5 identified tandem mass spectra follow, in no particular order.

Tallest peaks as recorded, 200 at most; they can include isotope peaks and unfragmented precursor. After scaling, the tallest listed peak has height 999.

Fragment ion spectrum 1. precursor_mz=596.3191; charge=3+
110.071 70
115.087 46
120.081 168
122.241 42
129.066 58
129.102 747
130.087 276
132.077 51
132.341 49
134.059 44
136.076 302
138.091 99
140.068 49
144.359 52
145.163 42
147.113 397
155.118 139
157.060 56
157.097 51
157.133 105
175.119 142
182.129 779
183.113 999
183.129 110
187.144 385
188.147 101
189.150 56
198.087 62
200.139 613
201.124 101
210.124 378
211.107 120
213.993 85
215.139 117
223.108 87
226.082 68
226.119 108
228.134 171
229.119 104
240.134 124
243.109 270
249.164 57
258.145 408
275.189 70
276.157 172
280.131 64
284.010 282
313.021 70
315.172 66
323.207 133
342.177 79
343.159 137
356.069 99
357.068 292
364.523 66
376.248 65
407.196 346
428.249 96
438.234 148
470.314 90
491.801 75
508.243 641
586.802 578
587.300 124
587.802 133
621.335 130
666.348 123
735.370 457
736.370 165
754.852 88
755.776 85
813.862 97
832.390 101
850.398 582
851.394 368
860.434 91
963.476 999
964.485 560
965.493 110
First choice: [+43.0058]-INGLRQVLDNLTMEK (confidence 99%)
Source protein: Keratin, type I cytoskeletal 9 (KRT9, P35527); Protein positions: 257-271; Order taken from the database: N2-V7, N10-L11
What each peak is:
| m/z | ion |
|---|---|
| 147.113 | y1 |
| 276.157 | y2 |
| 407.196 | y3 |
| 508.243 | y4 |
| 735.370 | y6 |
| 850.398 | y7 |
| 963.476 | y8 |
| 157.097 | b1 |
| 130.087 | y1-17 |
| 258.145 | y2-18 |
| 832.390 | y7-18 |
| 586.802 | y10-18(2+) |
| 129.102 | a1 |
| 187.144 | internal-LT-28 |
| 200.139 | internal-QV-28 |
| 201.124 | internal-LD-28 |
| 215.139 | internal-LT |
| 228.134 | internal-QV |
| 229.119 | internal-LD |
| 343.159 | internal-LDN |
| 188.147 | internal-LT-28+i |
| 587.300 | y10-18(2+)+i |
| 587.802 | y10-18(2+)+2i |
| 736.370 | y6+i |
| 851.394 | y7+i |
| 964.485 | y8+i |
| 965.493 | y8+2i |

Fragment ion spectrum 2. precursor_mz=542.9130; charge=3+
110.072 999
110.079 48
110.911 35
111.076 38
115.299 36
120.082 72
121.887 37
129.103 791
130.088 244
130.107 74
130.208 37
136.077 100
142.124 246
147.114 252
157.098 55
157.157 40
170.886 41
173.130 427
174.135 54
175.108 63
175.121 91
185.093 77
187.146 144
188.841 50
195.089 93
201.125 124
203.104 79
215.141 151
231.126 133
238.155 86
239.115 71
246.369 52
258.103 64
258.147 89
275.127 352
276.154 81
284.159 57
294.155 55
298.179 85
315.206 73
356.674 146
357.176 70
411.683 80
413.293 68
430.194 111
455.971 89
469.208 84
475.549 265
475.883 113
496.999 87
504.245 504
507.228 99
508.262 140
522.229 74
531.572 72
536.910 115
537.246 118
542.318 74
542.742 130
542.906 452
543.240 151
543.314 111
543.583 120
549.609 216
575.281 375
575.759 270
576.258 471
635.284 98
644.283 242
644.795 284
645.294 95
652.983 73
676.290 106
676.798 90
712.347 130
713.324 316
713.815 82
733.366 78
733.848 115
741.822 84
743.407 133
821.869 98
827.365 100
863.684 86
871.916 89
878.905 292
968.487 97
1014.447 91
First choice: TTHHHWDHAGGNEK (confidence 99%)
Source protein: Hydroxyacylglutathione hydrolase, mitochondrial (HAGH, Q16775); Protein positions: 100-113; Order taken from the database: G10-N12
What each peak is:
| m/z | ion |
|---|---|
| 147.114 | y1 |
| 276.154 | y2 |
| 504.245 | y5 |
| 575.281 | y6 |
| 712.347 | y7 |
| 356.674 | y7(2+) |
| 827.365 | y8 |
| 507.228 | y9(2+) |
| 575.759 | y10(2+) |
| 644.283 | y11(2+) |
| 475.549 | y12(3+) |
| 203.104 | b2 |
| 239.115 | b4(2+) |
| 676.290 | b12(2+) |
| 129.103 | y1-18 |
| 130.088 | y1-17 |
| 258.147 | y2-18 |
| 430.194 | y4-17 |
| 635.284 | y11-18(2+) |
| 185.093 | b2-18 |
| 175.108 | a2 |
| 536.910 | precursor-18(3+) |
| 110.072 | immonium H |
| 111.076 | immonium H+i |
| 130.107 | y1-18+i |
| 357.176 | y7(2+)+i |
| 475.883 | y12(3+)+i |
| 537.246 | precursor-18(3+)+i |
| 676.798 | b12(2+)+i |

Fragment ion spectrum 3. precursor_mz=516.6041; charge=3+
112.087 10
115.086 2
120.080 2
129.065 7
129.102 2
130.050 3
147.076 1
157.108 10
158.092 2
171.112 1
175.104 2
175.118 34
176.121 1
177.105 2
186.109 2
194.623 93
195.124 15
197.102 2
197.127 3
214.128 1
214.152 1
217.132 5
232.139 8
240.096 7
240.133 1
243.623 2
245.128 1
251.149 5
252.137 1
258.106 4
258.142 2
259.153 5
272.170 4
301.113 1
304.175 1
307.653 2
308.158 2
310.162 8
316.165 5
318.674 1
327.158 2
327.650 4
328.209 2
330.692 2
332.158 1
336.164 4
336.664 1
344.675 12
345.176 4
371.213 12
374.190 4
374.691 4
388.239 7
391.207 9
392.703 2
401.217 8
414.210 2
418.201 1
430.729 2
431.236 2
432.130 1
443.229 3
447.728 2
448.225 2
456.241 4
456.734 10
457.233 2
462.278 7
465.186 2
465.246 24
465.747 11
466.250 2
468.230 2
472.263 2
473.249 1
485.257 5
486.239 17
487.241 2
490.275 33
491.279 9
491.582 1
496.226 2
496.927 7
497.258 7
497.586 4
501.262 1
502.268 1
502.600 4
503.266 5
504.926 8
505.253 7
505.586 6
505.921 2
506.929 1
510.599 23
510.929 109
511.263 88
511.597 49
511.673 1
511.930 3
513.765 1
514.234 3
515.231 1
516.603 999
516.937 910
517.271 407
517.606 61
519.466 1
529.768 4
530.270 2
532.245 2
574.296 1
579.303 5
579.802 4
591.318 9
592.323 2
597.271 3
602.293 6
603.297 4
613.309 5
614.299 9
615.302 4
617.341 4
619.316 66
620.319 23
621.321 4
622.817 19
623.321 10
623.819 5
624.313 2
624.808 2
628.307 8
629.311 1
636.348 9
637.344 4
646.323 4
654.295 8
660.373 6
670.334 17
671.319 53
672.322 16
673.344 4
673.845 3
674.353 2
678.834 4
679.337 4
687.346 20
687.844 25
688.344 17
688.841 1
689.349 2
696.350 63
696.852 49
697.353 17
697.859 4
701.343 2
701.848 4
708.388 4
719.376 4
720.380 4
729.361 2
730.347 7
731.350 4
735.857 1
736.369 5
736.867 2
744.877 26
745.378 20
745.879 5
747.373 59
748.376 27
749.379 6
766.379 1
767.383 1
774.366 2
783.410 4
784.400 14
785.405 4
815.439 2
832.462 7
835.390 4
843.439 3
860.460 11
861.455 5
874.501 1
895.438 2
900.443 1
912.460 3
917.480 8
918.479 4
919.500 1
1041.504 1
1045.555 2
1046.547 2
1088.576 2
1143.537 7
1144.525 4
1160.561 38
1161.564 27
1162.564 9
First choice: RFSVEQLGQDGRR (confidence 99%)
Source protein: Interleukin-12 receptor subunit beta-1 (IL12RB1, P42701); Protein positions: 242-254; Order taken from the database: G11-R12
What each peak is:
| m/z | ion |
|---|---|
| 175.118 | y1 |
| 388.239 | y3 |
| 194.623 | y3(2+) |
| 503.266 | y4 |
| 252.137 | y4(2+) |
| 316.165 | y5(2+) |
| 344.675 | y6(2+) |
| 401.217 | y7(2+) |
| 465.246 | y8(2+) |
| 529.768 | y9(2+) |
| 579.303 | y10(2+) |
| 622.817 | y11(2+) |
| 696.350 | y12(2+) |
| 304.175 | b2 |
| 391.207 | b3 |
| 490.275 | b4 |
| 619.316 | b5 |
| 310.162 | b5(2+) |
| 747.373 | b6 |
| 374.190 | b6(2+) |
| 860.460 | b7 |
| 430.729 | b7(2+) |
| 917.480 | b8 |
| 1160.561 | b10 |
| 687.346 | b12(2+) |
| 157.108 | y1-18 |
| 158.092 | y1-17 |
| 371.213 | y3-17 |
| 186.109 | y3-17(2+) |
| 485.257 | y4-18 |
| 486.239 | y4-17 |
| 243.623 | y4-17(2+) |
| 613.309 | y5-18 |
| 614.299 | y5-17 |
| 307.653 | y5-17(2+) |
| 670.334 | y6-18 |
| 671.319 | y6-17 |
| 336.164 | y6-17(2+) |
| 783.410 | y7-18 |
| 784.400 | y7-17 |
| 392.703 | y7-17(2+) |
| 912.460 | y8-17 |
| 456.241 | y8-18(2+) |
| 456.734 | y8-17(2+) |
| 1041.504 | y9-17 |
| 687.844 | y12-17(2+) |
| 472.263 | b4-18 |
| 473.249 | b4-17 |
| 602.293 | b5-17 |
| 729.361 | b6-18 |
| 730.347 | b6-17 |
| 843.439 | b7-17 |
| 1143.537 | b10-17 |
| 678.834 | b12-17(2+) |
| 462.278 | a4 |
| 591.318 | a5 |
| 719.376 | a6 |
| 832.462 | a7 |
| 510.599 | precursor-18(3+) |
| 510.929 | precursor-17(3+) |
| 516.603 | precursor(3+) |
| 171.112 | internal-LG |
| 214.128 | internal-GR |
| 240.096 | internal-EQ-18 |
| 258.106 | internal-EQ |
| 301.113 | internal-GQD |
| 112.087 | immonium R-17 |
| 120.080 | immonium F |
| 176.121 | y1+i |
| 195.124 | y3(2+)+i |
| 336.664 | y6-17(2+)+i |
| 345.176 | y6(2+)+i |
| 457.233 | y8-17(2+)+i |
| 465.747 | y8(2+)+i |
| 466.250 | y8(2+)+2i |
| 487.241 | y4-17+i |
| 491.279 | b4+i |
| 511.263 | precursor-17(3+)+i |
| 511.597 | precursor-17(3+)+2i |
| 511.930 | precursor-17(3+)+3i |
| 516.937 | precursor(3+)+i |
| 517.271 | precursor(3+)+2i |
| 517.606 | precursor(3+)+3i |
| 530.270 | y9(2+)+i |
| 579.802 | y10(2+)+i |
| 592.323 | a5+i |
| 603.297 | b5-17+i |
| 615.302 | y5-17+i |
| 620.319 | b5+i |
| 621.321 | b5+2i |
| 623.321 | y11(2+)+i |
| 623.819 | y11(2+)+2i |
| 672.322 | y6-17+i |
| 679.337 | b12-17(2+)+i |
| 688.344 | y12-17(2+)+i |
| 688.841 | y12-17(2+)+2i |
| 689.349 | y12-17(2+)+3i |
| 696.852 | y12(2+)+i |
| 697.353 | y12(2+)+2i |
| 697.859 | y12(2+)+3i |
| 720.380 | a6+i |
| 731.350 | b6-17+i |
| 748.376 | b6+i |
| 749.379 | b6+2i |
| 785.405 | y7-17+i |
| 861.455 | b7+i |
| 918.479 | b8+i |
| 1161.564 | b10+i |
| 1162.564 | b10+2i |

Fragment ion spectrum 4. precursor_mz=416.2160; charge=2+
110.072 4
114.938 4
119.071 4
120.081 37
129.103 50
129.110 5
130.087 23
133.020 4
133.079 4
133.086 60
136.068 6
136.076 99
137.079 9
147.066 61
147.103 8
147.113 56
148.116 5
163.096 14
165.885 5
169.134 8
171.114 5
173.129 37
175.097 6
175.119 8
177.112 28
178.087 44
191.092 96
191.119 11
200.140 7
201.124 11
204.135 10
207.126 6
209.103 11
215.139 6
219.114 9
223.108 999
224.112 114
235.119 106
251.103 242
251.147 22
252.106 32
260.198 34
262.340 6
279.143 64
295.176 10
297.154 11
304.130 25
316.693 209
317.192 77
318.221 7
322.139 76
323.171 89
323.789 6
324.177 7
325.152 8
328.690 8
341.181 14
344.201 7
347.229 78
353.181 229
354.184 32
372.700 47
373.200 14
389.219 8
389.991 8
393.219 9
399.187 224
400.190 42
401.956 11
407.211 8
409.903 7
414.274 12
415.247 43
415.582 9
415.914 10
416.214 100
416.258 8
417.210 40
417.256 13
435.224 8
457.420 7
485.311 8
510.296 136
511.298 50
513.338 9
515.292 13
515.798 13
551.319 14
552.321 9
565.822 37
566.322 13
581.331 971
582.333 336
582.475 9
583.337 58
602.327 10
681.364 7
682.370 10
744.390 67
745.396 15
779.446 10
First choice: SYAYSLK (confidence 99%)
Source protein: Endoplasmic reticulum chaperone BiP (HSPA5, P11021); Protein positions: 567-573; Order taken from the database: none
What each peak is:
| m/z | ion |
|---|---|
| 147.113 | y1 |
| 260.198 | y2 |
| 347.229 | y3 |
| 510.296 | y4 |
| 581.331 | y5 |
| 744.390 | y6 |
| 372.700 | y6(2+) |
| 251.103 | b2 |
| 322.139 | b3 |
| 129.103 | y1-18 |
| 130.087 | y1-17 |
| 304.130 | b3-18 |
| 223.108 | a2 |
| 407.211 | precursor-18(2+) |
| 416.214 | precursor(2+) |
| 173.129 | internal-SL-28 |
| 201.124 | internal-SL |
| 435.224 | internal-AYSL |
| 136.076 | immonium Y |
| 137.079 | immonium Y+i |
| 148.116 | y1+i |
| 224.112 | a2+i |
| 252.106 | b2+i |
| 373.200 | y6(2+)+i |
| 511.298 | y4+i |
| 582.333 | y5+i |
| 583.337 | y5+2i |
| 745.396 | y6+i |

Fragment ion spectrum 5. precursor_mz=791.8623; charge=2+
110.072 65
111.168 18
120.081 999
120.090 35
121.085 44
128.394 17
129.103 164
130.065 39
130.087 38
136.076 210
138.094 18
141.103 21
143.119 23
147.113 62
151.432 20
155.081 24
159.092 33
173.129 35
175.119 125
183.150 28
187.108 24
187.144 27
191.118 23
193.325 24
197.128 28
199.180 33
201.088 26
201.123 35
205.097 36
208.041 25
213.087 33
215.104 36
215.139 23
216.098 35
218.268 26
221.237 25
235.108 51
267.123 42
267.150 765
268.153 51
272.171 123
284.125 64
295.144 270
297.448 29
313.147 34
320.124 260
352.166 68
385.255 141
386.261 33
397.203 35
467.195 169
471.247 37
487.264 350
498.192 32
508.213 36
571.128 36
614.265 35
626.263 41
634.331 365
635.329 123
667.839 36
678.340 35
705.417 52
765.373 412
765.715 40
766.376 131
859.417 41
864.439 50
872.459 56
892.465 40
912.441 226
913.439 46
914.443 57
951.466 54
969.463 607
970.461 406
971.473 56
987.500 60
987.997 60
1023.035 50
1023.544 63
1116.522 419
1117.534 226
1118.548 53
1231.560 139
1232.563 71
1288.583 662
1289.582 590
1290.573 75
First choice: FFGDFGFMFGGTPR (confidence 99%)
Source protein: DnaJ homolog subfamily B member 11 (DNAJB11, Q9UBS4); Protein positions: 109-122; Order taken from the database: G10-T12
What each peak is:
| m/z | ion |
|---|---|
| 175.119 | y1 |
| 272.171 | y2 |
| 487.264 | y5 |
| 634.331 | y6 |
| 765.373 | y7 |
| 912.441 | y8 |
| 969.463 | y9 |
| 1116.522 | y10 |
| 1231.560 | y11 |
| 1288.583 | y12 |
| 295.144 | b2 |
| 352.166 | b3 |
| 467.195 | b4 |
| 614.265 | b5 |
| 267.150 | a2 |
| 205.097 | internal-FG |
| 216.098 | internal-GGT |
| 320.124 | internal-FGD |
| 120.081 | immonium F |
| 121.085 | immonium F+i |
| 268.153 | a2+i |
| 635.329 | y6+i |
| 766.376 | y7+i |
| 913.439 | y8+i |
| 970.461 | y9+i |
| 971.473 | y9+2i |
| 1117.534 | y10+i |
| 1232.563 | y11+i |
| 1289.582 | y12+i |

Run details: The sample analysed here came from Homo sapiens. Fragmented using HCD.